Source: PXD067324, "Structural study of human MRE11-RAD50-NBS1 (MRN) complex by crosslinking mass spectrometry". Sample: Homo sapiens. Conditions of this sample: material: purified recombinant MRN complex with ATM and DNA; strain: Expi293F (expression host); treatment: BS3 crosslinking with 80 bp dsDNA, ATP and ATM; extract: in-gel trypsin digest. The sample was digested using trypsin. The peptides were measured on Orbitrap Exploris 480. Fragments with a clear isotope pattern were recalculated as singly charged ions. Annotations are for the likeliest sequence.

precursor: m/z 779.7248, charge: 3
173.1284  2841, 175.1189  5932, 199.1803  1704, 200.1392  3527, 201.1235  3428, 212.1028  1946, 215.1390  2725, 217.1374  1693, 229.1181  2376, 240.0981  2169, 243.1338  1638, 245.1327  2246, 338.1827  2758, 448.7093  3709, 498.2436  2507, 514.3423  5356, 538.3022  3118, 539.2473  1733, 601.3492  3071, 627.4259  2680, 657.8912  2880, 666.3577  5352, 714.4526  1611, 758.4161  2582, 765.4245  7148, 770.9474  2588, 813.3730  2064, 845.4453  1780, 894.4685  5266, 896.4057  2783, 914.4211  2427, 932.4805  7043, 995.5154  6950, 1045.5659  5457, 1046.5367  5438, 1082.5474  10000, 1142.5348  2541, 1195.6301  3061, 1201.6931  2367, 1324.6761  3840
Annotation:
* 173.1284 = internal-TV-28
* 175.1189 = y_1
* 201.1235 = internal-TV
* 215.1390 = internal-EL-28
* 229.1181 = internal-VE
* 240.0981 = b_2-17
* 243.1338 = internal-EL
* 338.1827 = y_2
* 538.3022 = y_4
* 539.2473 = b_4-17
* 666.3577 = y_5
* 765.4245 = y_6
* 813.3730 = b_6
* 894.4685 = y_7
* 896.4057 = b_7-18
* 914.4211 = b_7
* 995.5154 = y_8
* 1082.5474 = y_9
* 1142.5348 = b_9
* 1195.6301 = y_10
* 1324.6761 = y_11
Candidate sequences: {"QQLE(cam)EQTVELSTEVQSLYR": "65%", "QQLEE(cam)QTVELSTEVQSLYR": "10%"}
Too few site-determining ions to place the modification firmly.
Precursor neutral mass: 2336.153 Da